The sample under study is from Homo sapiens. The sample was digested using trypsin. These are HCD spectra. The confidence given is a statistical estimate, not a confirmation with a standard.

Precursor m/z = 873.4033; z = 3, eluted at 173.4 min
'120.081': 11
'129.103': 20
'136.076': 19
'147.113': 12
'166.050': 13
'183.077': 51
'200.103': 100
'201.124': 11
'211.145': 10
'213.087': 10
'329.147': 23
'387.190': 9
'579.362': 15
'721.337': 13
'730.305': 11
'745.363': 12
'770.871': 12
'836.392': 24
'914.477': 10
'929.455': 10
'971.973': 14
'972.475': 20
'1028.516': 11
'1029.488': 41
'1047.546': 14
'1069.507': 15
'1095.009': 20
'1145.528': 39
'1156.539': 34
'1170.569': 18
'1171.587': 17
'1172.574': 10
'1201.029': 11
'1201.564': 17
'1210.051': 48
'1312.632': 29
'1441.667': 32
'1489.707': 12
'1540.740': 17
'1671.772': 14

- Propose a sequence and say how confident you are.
  AQETMDSLAMVEGVSSC[Carbamidomethyl]QDLYRK (high)

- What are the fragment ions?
  129.103 y1-18; 136.076 immonium Y; 147.113 y1; 183.077 b2-17; 200.103 b2; 201.124 internal-SL; 329.147 b3; 387.190 internal-DSLA; 579.362 y4; 721.337 y12^2; 770.871 y13^2; 836.392 y14^2; 971.973 y17^2; 972.475 y17^2 isotope; 1029.488 y18^2; 1069.507 y8; 1095.009 y19^2; 1145.528 y20^2; 1156.539 y9; 1201.029 y21-18^2; 1210.051 y21^2; 1312.632 y11; 1441.667 y12; 1540.740 y13; 1671.772 y14

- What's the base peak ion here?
  m/z 200.103 is due to b2, that is, the first 2 residues (AQ), charge 1+.

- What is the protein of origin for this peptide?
  Dynein axonemal assembly factor 5 (DNAAF5, Q86Y56), residues 539 to 561.

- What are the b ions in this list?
  b2 and b3.

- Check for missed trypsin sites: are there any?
  1, C-terminal to R22.